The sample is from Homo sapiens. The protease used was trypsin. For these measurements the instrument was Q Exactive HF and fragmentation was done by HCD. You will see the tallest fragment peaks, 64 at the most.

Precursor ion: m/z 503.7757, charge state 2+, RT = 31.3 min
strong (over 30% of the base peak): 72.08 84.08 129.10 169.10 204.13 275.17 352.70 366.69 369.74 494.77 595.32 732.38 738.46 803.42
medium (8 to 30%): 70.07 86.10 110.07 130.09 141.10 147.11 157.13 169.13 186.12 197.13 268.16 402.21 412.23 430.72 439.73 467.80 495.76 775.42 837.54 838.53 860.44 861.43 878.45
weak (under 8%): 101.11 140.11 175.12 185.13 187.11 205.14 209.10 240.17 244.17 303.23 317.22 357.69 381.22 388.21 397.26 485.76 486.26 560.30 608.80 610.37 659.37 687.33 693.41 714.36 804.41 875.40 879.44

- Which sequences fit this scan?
  (pyro)-QIRVDHAGK (0.99)

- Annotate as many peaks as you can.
  y1 +K 147.11
y2 +G 204.13
y3 +A 275.17
y4 +H 412.23
b3 +(pyro)-QIR 381.22
b5 +VD 595.32
b6 +H 732.38
b6^2 366.69
b7 +A 803.42
b7^2 402.21
b8 +G 860.44
b8^2 430.72
y1-H2O 129.10
y1-NH3 130.09
y2-H2O 186.12
y2-NH3 187.11
b6-H2O 714.36
b6-H2O^2 357.69
a2 197.13
a7 775.42
precursor-H2O^2 494.77
internal-HA 209.10
V immonium 72.08
K-NH3 immonium 84.08
L/I immonium 86.10
K immonium 101.11
H immonium 110.07
y2 13C 205.14

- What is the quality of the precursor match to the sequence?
  m/z (calc) = 503.7751; error = +1.3 ppm.

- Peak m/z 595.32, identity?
  m/z 595.32 is due to b5, that is, the first 5 residues (QIRVD), charge 1+.

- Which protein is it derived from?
  RNA-binding protein 3 (RBM3, P98179), residues 76 to 84.

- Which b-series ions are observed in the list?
  b3, b5, b6, b7 and b8.